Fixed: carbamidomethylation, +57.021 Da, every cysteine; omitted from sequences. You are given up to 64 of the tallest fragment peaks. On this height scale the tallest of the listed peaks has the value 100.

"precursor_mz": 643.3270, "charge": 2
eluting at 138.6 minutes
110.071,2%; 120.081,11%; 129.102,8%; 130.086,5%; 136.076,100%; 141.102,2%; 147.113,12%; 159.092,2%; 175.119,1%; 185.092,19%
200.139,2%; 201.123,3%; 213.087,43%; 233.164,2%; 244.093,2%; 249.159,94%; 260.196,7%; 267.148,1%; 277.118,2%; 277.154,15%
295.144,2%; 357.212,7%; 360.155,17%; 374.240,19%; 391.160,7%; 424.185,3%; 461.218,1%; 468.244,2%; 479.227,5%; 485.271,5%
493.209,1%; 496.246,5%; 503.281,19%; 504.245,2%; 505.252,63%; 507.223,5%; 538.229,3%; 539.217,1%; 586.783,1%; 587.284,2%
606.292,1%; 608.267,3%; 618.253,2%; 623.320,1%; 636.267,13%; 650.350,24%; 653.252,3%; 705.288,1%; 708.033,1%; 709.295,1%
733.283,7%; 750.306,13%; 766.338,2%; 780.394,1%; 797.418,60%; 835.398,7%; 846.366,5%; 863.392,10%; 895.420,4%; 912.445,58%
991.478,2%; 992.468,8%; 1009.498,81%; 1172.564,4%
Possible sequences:
  IYPDFFENLK (confidence 0.99)
Formula: C63H88N12O17
Share of listed intensity explained: 92%
Neutral mass: 1284.639 Da
Stretches of unproven order: none
Assigned peaks:
| m/z | ion |
|---|---|
| 136.076 | Y immonium |
| 249.159 | a2 |
| 1009.498 | y8 |
| 505.252 | y8++ |
| 797.418 | y6 |
| 912.445 | y7 |
| 213.087 | int PD |
| 650.350 | y5 |
| 503.281 | y4 |
| 185.092 | int PD-CO |
| 374.240 | y3 |
| 360.155 | int PDF |
| 277.154 | b2 |
| 750.306 | int PDFFEN |
| 636.267 | int PDFFE |
| 147.113 | y1 |
| 120.081 | F immonium |
| 129.102 | y1-H2O |
| 992.468 | y8-NH3 |
| 391.160 | int FEN |
| 260.196 | y2 |
| 357.212 | y3-NH3 |
| 496.246 | y8-H2O++ |
| 507.223 | int PDFF |
| 130.086 | y1-NH3 |
| 485.271 | y4-H2O |
| 895.420 | y7-NH3 |
| 1172.564 | y9 |
| 538.229 | int FFEN |
| 424.185 | int FFE |
| 277.118 | int FE |
| 504.245 | int FENL |
| 587.284 | y9++ 13C |
| 244.093 | int EN |
| 295.144 | int FF |
| 991.478 | y8-H2O |
| 780.394 | y6-NH3 |
| 267.148 | int FF-CO |
| 586.783 | y9++ |

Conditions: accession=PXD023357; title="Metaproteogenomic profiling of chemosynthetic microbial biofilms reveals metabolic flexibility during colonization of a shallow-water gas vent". Sample details: organism: microbial mat metagenome (Epsilon- and Gammaproteobacteria); material: filamentous microbial biofilm; setting: shallow-water marine gas vent, about 3 m depth; extract: total protein, Laemmli buffer and urea, in-gel trypsin digest; method: label-free nanoLC-MS/MS, C18, Q Exactive HF, data-dependent acquisition. Protease: trypsin.